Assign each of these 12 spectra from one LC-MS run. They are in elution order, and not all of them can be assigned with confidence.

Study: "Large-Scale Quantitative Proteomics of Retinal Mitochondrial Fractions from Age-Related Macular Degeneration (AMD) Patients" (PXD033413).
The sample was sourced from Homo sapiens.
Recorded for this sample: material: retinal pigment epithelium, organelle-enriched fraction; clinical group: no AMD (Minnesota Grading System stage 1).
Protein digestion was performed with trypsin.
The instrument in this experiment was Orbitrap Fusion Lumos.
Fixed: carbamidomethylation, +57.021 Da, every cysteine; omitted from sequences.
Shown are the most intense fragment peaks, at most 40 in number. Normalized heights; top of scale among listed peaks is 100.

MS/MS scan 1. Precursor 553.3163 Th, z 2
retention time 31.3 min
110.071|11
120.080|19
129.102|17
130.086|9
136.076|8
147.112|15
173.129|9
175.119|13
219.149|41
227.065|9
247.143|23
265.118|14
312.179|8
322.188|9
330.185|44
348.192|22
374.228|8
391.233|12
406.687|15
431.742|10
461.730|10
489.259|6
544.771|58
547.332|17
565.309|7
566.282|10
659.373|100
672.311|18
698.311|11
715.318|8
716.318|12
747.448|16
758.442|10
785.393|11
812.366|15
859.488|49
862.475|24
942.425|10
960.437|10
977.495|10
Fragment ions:
175.119	y1
312.179	y2
659.373	y5
330.185	y5++
758.442	y6
859.488	y7
247.143	b2
348.192	b3
219.149	a2
110.071	H immonium
120.080	F immonium
Peptide matches:
* FVTVPLHHR - 0.99
Precursor error: -1.1 ppm
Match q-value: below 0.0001
Neutral mass: 1104.618 Da
Another precursor seems to contribute: EDDSIRPFK, charge 2, m/z 553.78; its peaks: y1 147.112, y3 391.233, y4 547.332, b6 716.318, y6 747.448, y7 862.475, b8 960.437

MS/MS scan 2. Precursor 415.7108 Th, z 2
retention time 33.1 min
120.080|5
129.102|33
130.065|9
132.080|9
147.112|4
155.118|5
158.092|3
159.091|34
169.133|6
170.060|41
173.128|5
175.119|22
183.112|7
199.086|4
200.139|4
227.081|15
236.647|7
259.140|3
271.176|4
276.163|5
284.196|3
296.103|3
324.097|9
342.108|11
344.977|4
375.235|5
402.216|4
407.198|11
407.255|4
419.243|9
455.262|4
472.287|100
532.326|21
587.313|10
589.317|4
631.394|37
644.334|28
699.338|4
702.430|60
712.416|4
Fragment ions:
175.119	y1
276.163	y2
375.235	y3
472.287	y4
236.647	y4++
587.313	y5
644.334	y6
158.092	y1-NH3
259.140	y2-NH3
455.262	y4-NH3
407.198	precursor-NH3++
159.091	W immonium
Peptide matches:
* WGDPVTR - 0.99
Precursor error: -1.4 ppm
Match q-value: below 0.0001
Neutral mass: 829.407 Da
Another precursor seems to contribute: KAVLMIR, charge 2, m/z 415.77; its peaks: b2 200.139, y3 419.243, y4 532.326, y5 631.394, y6 702.430

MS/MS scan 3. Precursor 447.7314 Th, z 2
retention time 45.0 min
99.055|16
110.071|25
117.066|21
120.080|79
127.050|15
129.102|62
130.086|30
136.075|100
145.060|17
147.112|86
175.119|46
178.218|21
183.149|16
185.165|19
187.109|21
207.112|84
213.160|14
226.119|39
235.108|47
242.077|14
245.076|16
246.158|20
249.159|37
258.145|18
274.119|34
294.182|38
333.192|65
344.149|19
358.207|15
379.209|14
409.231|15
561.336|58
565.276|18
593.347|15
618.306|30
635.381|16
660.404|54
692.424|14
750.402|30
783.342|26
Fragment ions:
147.112	y1
294.182	y2
635.381	y5
750.402	y6
145.060	b2
129.102	y1-H2O
130.086	y1-NH3
127.050	b2-H2O
242.077	b3-H2O
117.066	a2
120.080	F immonium
Peptide matches:
* GSDEVLFK - 0.99
Precursor error: -1.3 ppm
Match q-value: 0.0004
Neutral mass: 893.448 Da

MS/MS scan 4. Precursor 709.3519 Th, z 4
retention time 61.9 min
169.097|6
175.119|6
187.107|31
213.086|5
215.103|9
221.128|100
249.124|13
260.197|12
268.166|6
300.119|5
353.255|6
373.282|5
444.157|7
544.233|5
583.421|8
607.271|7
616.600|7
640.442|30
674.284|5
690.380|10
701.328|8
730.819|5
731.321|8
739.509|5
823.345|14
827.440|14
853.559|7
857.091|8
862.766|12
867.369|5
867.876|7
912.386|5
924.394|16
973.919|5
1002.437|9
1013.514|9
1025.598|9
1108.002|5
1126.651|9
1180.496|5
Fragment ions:
260.197	y2
373.282	y3
583.421	y5
640.442	y6
739.509	y7
853.559	y8
1025.598	y10
1126.651	y11
862.766	y24+++
249.124	b2
221.128	a2
169.097	internal PA
268.166	internal GPL
444.157	internal PACD
Peptide matches:
* TFPACDGSHNKHNELTGDNVGPLILK - 0.90
Precursor error: -1.1 ppm
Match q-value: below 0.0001
Neutral mass: 2833.378 Da

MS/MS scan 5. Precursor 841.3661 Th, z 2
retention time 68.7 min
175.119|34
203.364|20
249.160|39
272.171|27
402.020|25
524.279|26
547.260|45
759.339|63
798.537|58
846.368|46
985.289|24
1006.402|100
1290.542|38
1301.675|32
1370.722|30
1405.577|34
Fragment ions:
175.119	y1
547.260	y4
759.339	y6
846.368	y7
1006.402	y8
1290.542	y11
1405.577	y12
249.160	a2
Peptide matches:
* YLDNGLCSPDGEWR - 0.99
Precursor error: -1.5 ppm
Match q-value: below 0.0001
Neutral mass: 1680.718 Da

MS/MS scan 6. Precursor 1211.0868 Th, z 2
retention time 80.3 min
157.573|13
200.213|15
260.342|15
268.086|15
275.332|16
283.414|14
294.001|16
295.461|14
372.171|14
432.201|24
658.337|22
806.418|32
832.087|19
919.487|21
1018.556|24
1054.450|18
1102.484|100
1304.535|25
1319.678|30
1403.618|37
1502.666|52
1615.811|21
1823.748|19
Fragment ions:
432.201	y3
1102.484	y9
1304.535	y11
1403.618	y12
1502.666	y13
806.418	b7
919.487	b8
1018.556	b9
1319.678	b12
Peptide matches:
* LQELNAHIVVSDPEDITDCPR - 0.90
Precursor error: -2.1 ppm
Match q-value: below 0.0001
Neutral mass: 2420.159 Da

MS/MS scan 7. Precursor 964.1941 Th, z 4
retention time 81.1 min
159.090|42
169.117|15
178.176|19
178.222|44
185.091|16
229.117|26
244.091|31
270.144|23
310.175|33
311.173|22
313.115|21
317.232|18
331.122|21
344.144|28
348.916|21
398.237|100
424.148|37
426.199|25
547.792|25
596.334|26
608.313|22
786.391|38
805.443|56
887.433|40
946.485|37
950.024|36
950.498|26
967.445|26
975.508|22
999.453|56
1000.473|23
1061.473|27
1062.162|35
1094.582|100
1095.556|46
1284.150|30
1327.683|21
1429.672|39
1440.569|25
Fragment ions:
398.237	y4
596.334	y6
1094.582	y11
547.792	y11++
999.453	y29+++
1061.473	y30+++
229.117	b2
344.144	b3
1095.556	y22-NH3++
270.144	internal APT
331.122	internal DQS
159.090	W immonium
Peptide matches:
* VEDQSIWPSMDDDEEESGAKVDSPLPSDKAPTPPGK - 0.60
Neutral mass: 3852.747 Da

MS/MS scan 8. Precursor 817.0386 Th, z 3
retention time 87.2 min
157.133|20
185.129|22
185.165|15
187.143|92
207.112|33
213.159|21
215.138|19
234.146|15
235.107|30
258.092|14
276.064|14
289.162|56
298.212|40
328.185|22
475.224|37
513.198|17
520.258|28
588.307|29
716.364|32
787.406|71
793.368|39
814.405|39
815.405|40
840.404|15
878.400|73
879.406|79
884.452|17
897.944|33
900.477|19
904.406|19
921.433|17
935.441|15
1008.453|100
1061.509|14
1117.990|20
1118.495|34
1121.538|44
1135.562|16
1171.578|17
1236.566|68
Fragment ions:
289.162	y3
475.224	y5
588.307	y6
716.364	y7
787.406	y8
900.477	y9
1117.990	y19++
215.138	b2
187.143	a2
1118.495	y19++ isotope
Peptide matches:
* TLPCLHTYCQDCLAQLADGGR - 0.90
Precursor error: -1.8 ppm
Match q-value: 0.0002
Neutral mass: 2448.094 Da
Another precursor seems to contribute: FSYDLSQCINQMK, charge 2, m/z 817.37; its peaks: b2 235.107, b4 513.198, y6 793.368, y8 1008.453, y9 1121.538, y10 1236.566

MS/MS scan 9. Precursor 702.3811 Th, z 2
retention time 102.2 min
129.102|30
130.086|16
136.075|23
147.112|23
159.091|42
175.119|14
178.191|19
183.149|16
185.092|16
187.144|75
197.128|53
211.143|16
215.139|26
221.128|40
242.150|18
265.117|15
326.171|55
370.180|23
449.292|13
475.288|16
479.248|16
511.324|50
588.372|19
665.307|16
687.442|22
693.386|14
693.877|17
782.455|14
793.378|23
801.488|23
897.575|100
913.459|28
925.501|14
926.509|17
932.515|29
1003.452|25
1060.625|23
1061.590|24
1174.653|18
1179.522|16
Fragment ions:
147.112	y1
687.442	y6
801.488	y7
932.515	y8
1174.653	y10
129.102	y1-H2O
130.086	y1-NH3
326.171	b3-NH3
913.459	b8-H2O
693.386	precursor-H2O++
693.877	precursor-NH3++
Peptide matches:
* QTLEMNLTNLVK - 0.90
Precursor error: -1.0 ppm
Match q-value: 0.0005
Neutral mass: 1402.748 Da

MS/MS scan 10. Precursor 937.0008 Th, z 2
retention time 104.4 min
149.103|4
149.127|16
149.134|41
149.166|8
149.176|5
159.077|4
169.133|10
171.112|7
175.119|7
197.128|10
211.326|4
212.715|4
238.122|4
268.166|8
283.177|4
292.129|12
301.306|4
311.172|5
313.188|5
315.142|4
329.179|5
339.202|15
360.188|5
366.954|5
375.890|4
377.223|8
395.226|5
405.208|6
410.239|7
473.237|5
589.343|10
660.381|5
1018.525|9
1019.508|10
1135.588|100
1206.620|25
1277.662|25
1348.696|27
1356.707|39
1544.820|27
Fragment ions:
175.119	y1
589.343	y5
660.381	y6
1135.588	y11
1206.620	y12
1277.662	y13
1348.696	y14
1544.820	y16
171.112	b2
329.179	b4
311.172	b4-H2O
159.077	internal GT
169.133	internal PV-CO
197.128	internal PV
268.166	internal PVA
292.129	internal SGF
313.188	internal VAAA
339.202	internal PVAA
410.239	internal PVAAA
Peptide matches:
* AVGTPVAAAPSSGFAPGFLR - 0.90
Precursor error: -1.2 ppm
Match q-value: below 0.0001
Neutral mass: 1871.987 Da

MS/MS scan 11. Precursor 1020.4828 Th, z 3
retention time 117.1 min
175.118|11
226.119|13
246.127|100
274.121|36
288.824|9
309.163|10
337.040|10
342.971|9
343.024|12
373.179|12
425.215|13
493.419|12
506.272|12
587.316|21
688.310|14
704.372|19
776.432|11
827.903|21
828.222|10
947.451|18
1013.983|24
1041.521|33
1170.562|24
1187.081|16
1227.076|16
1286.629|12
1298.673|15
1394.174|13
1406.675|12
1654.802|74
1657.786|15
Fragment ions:
175.118	y1
587.316	y5
1041.521	y9
1170.562	y10
1298.673	y11
1654.802	y14
827.903	y14++
1013.983	y18++
1286.629	y23++
274.121	b2
688.310	b6
246.127	a2
226.119	internal PQ
Peptide matches:
* CIVDEAMLTGESVPQMKEPIEDLSPDR - 0.90
Precursor error: -1.0 ppm
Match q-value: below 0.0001
Neutral mass: 3058.427 Da

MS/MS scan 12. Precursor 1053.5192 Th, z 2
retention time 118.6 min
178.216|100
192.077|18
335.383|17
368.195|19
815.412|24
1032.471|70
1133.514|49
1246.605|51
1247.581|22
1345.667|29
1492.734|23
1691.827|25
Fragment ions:
1032.471	y9
1133.514	y10
1246.605	y11
1345.667	y12
1492.734	y13
1691.827	y15
Peptide matches:
* MPSVAQFVLTPSTEVCSPR - 0.90
Precursor error: -2.2 ppm
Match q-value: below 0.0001
Neutral mass: 2105.024 Da